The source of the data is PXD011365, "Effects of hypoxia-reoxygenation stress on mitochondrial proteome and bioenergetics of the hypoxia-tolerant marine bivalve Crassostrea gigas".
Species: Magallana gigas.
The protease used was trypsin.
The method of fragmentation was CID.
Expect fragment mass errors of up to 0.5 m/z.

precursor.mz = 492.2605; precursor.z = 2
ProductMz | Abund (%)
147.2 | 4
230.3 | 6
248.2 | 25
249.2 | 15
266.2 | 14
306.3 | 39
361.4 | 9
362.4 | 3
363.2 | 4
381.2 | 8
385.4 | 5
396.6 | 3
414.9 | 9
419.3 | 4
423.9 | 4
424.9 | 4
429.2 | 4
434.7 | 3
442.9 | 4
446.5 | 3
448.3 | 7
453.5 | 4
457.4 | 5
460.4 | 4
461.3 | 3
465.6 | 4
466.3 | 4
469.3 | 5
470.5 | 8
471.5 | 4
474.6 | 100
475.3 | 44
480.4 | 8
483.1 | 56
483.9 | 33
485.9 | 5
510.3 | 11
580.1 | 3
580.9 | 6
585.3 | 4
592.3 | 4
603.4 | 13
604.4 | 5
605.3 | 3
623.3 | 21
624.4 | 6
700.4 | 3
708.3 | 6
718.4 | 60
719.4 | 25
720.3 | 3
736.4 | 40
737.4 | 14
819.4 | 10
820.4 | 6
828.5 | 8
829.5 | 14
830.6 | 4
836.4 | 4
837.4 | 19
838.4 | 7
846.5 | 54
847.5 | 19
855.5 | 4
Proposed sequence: HQDEILTK - 0.99
PTMs: none; Formula: C42H70N12O15; Monoisotopic mass: 982.5084 Da; Precursor mass error: -1.9 ppm; Intensity explained: 66%; Neutral mass: 982.506 Da
Marked peaks: y1 = 147.2 | y2-18 = 230.3 | y2 = 248.2 | b2 = 266.2 | y3 = 361.4 | y3 isotope = 362.4 | b3-18 = 363.2 | b3 = 381.2 | y7-18^2 = 414.9 | y4-17 = 457.4 | y4 = 474.6 | precursor-18^2 = 483.1 | b4 = 510.3 | y5-18 = 585.3 | y5 = 603.4 | y5 isotope = 604.4 | b5 = 623.3 | b5 isotope = 624.4 | y6-18 = 700.4 | y6 = 718.4 | b6 = 736.4 | b6 isotope = 737.4 | b7-18 = 819.4 | y7-18 = 828.5 | y7-17 = 829.5 | y7-17 isotope = 830.6 | b7 = 837.4 | b7 isotope = 838.4 | y7 = 846.5 | y7 isotope = 847.5